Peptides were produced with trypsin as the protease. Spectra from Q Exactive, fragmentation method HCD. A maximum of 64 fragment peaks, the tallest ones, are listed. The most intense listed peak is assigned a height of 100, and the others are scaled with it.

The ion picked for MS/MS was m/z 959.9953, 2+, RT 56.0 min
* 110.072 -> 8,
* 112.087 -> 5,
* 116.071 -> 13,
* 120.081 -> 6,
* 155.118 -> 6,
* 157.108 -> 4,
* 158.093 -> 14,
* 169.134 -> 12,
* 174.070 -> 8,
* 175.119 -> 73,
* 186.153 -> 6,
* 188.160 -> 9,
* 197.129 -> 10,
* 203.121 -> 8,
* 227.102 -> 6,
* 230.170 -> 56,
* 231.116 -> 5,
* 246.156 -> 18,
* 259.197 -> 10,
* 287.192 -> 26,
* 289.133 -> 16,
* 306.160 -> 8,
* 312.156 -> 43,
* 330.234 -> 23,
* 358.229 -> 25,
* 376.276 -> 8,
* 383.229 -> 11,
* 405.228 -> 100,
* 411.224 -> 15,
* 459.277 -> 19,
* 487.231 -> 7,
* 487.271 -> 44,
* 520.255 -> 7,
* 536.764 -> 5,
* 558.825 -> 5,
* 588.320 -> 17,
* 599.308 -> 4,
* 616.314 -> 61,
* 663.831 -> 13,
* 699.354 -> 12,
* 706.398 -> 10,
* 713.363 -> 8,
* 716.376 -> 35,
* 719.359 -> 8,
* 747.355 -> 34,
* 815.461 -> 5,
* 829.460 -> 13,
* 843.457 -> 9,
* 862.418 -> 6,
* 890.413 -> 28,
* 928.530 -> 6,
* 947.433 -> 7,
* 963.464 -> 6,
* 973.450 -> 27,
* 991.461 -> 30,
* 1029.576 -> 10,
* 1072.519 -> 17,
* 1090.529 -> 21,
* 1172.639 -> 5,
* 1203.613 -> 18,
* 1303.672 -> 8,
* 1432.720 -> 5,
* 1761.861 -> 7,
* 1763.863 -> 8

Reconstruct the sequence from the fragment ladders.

The precursor is at m/z 959.9953, its charge is 2+, and its neutral mass is 1917.976 Da.

The y ladder begins at 19.018 (water plus a proton) and is read from the C-terminus:
y1 175.119: +156.101 = R
y2 306.160: +131.041 = M
y3 405.228: +99.068 = V
y4 520.255: +115.027 = D
y6 716.376: +196.121 = a gap, perhaps P + V
y7 829.460: +113.084 = L/I
y8 928.530: +99.070 = V
y9 1029.576: +101.046 = T
y10 1172.639: +143.063 = E(+14.02)
y11 1303.672: +131.033 = M
y12 1432.720: +129.048 = E
Mass difference, last y ion to MH+: 486.26 = a gap, perhaps A + W, or C(+57.02) + P, or E + Q, after taking off the terminal +229.16

b ladder as read from the N-terminus, with a proton (1.007) as the base:
b1 287.192: +286.185 = G with the terminal +229.16
b2 358.229: +71.037 = A
b3 487.271: +129.042 = E
b4 616.314: +129.043 = E
b5 747.355: +131.041 = M
b6 890.413: +143.058 = E(+14.02)
b7 991.461: +101.048 = T
b8 1090.529: +99.068 = V
b9 1203.613: +113.084 = L/I

Reading, N- to C-terminus: (+229.16)-GAEEME(+14.02)TVL<196.121>DVMR (unresolved stretches are given as masses). Each L may be isoleucine.

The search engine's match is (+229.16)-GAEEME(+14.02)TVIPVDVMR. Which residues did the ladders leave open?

196.121: PV, 196.121 by calculation
The peptide's calculated mass is 1917.974 Da.

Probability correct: 0.90
Identified fragments: 112.087 -> Imm-R-NH3, 157.108 -> y1-H2O, 158.093 -> y1-NH3, 169.134 -> int(PV-CO), 175.119 -> y1, 197.129 -> int(PV), 203.121 -> int(VM-CO), 230.170 -> whole tag, 231.116 -> int(VM), 259.197 -> a1, 287.192 -> b1, 289.133 -> y2-NH3, 306.160 -> y2, 312.156 -> int(PVD), 330.234 -> a2, 358.229 -> b2, 405.228 -> y3, 411.224 -> int(PVDV), 459.277 -> a3, 487.271 -> b3, 520.255 -> y4, 588.320 -> a4, 616.314 -> b4, 699.354 -> y6-NH3, 716.376 -> y6, 719.359 -> a5, 747.355 -> b5, 829.460 -> y7, 862.418 -> a6, 890.413 -> b6, 928.530 -> y8, 963.464 -> a7, 973.450 -> b7-H2O, 991.461 -> b7, 1029.576 -> y9, 1072.519 -> b8-H2O, 1090.529 -> b8, 1172.639 -> y10, 1203.613 -> b9, 1303.672 -> y11, 1432.720 -> y12